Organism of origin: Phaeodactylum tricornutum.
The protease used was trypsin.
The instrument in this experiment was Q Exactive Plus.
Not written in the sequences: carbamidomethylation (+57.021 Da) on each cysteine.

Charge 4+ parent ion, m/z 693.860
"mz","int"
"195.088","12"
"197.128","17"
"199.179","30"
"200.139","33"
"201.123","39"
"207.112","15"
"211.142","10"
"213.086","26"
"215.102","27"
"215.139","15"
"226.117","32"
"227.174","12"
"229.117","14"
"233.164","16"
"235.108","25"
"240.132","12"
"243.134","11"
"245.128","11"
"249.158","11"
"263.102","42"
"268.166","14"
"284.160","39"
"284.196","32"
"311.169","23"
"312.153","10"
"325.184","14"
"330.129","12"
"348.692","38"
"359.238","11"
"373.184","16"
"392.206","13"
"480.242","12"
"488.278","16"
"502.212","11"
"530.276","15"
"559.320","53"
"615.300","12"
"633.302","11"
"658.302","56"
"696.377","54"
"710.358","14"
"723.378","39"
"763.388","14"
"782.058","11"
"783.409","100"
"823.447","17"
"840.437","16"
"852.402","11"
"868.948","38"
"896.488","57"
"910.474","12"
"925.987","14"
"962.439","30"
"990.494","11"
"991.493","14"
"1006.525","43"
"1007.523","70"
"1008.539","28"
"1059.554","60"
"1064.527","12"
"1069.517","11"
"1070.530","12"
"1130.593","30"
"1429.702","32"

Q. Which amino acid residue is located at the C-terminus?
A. Arginine, written R.

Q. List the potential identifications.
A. LGLFDVDYLGHLNNAAYLSHAELAR
Certainty: 99%
Close rivals: n/a

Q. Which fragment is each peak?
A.
783.409,y7
1059.554,y9
896.488,y8
696.377,y6
559.320,y5
868.948,y16 2+
348.692,y6 2+
1429.702,y13
284.196,b3
1130.593,y10
840.437,y15 2+
488.278,y4
530.276,y9 2+
763.388,y14-NH3 2+
392.206,y7 2+
330.129,int(DVD)
1064.527,y19 2+
359.238,y3

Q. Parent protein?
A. Thioesterase (PTTT1_LOCUS45329, A0A8J9T4M8), residues 42 to 66.

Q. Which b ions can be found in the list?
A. b3.